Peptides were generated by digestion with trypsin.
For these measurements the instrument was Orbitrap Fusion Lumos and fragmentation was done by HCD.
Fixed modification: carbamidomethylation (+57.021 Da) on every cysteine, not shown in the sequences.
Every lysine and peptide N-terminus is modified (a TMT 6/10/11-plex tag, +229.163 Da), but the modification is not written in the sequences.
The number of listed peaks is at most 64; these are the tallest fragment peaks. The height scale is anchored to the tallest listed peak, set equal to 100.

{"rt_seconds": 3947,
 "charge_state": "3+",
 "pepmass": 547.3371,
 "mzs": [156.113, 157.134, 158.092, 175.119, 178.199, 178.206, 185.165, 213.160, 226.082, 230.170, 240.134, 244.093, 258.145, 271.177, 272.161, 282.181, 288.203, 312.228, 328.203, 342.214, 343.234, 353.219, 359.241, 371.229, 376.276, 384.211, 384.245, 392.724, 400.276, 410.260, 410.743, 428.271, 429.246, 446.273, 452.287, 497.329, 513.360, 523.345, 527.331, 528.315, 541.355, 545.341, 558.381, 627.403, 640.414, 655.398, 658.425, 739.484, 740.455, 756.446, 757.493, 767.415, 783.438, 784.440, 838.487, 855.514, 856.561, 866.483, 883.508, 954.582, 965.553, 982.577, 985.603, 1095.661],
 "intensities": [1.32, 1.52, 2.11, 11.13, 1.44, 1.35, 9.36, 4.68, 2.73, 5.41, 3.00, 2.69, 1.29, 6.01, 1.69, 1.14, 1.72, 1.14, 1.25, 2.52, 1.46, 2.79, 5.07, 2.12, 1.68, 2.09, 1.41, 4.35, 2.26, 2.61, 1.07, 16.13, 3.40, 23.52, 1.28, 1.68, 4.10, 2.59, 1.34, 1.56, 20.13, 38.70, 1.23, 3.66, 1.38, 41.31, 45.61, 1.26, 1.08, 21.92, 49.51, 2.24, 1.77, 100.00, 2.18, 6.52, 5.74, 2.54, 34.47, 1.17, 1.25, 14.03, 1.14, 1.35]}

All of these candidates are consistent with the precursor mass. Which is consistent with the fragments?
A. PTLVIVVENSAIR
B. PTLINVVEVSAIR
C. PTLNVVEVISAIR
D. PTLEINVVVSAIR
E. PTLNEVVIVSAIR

E
Matching b and y ions: 7 for A, 8 for B, 10 for C, 8 for D and 16 for E.

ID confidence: 0.99
Interpreted peaks: 158.092 -> y1-NH3, 175.119 -> y1, 185.165 -> internal-VI-CO, 213.160 -> internal-VI, 226.082 -> internal-NE-H2O, 230.170 -> whole tag, 240.134 -> internal-VSA-H2O, 244.093 -> internal-NE, 258.145 -> internal-VSA, 271.177 -> y2-NH3, 272.161 -> internal-SAI, 288.203 -> y2, 312.228 -> internal-VVI, 342.214 -> y3-NH3, 359.241 -> y3, 371.229 -> internal-IVSA, 400.276 -> a2, 410.260 -> b2-H2O, 428.271 -> b2, 429.246 -> y4-NH3, 446.273 -> y4, 513.360 -> a3, 523.345 -> b3-H2O, 527.331 -> y5-H2O, 528.315 -> y5-NH3, 541.355 -> b3, 545.341 -> y5, 627.403 -> a4, 640.414 -> y6-H2O, 655.398 -> b4, 658.425 -> y6, 739.484 -> y7-H2O, 756.446 -> a5, 757.493 -> y7, 767.415 -> b5-NH3, 784.440 -> b5, 855.514 -> a6, 856.561 -> y8, 866.483 -> b6-NH3, 883.508 -> b6, 954.582 -> a7, 965.553 -> b7-NH3, 982.577 -> b7, 985.603 -> y9, 1095.661 -> b8